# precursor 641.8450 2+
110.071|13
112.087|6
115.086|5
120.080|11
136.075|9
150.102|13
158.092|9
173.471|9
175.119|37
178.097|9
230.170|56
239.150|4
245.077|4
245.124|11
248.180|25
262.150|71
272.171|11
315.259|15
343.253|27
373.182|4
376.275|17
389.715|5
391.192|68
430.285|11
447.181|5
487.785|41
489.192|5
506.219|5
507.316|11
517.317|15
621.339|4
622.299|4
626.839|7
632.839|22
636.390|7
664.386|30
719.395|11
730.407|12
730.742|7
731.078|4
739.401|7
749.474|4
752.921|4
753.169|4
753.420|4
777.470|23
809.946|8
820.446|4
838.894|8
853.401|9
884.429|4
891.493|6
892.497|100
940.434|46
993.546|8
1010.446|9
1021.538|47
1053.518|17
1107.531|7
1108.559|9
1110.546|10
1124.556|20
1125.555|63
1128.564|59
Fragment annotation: 112.087 [immonium R-17] | 120.080 [immonium F] | 158.092 [y1-17] | 175.119 [y1] | 230.170 [tag ion] | 245.077 [int DE] | 245.124 [y2-17] | 262.150 [y2] | 315.259 [a1] | 343.253 [b1] | 373.182 [y3-18] | 391.192 [y3] | 430.285 [b2] | 489.192 [y4-17] | 506.219 [y4] | 517.317 [b3] | 632.839 [precursor-18^2] | 636.390 [a4] | 664.386 [b4] | 749.474 [a5] | 777.470 [b5] | 853.401 [y7] | 892.497 [b6] | 940.434 [y8] | 993.546 [a7] | 1021.538 [b7]
Putative IDs:
1) [TMT6plex]-LSSFLDESR [high, 99%]
Precursor mass error: -1.0 ppm
Share of listed intensity explained: 58%
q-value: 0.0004
Order not shown by the fragments: none

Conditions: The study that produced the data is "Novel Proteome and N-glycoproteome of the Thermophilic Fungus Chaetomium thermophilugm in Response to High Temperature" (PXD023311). The sample comes from Thermochaetoides thermophila. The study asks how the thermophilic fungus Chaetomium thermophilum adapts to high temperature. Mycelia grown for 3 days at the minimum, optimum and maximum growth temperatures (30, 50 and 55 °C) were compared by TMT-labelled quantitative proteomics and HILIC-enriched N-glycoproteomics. The sample: strain: CGMCC 3.17990; material: mycelium; medium: CCM medium; time: 3 days growth; temperature: 30, 50 and 55 °C mixed in one TMT set; fraction: 2. The digest was prepared with trypsin. The mass spectrometer used was Q Exactive Plus, with HCD as the fragmentation method.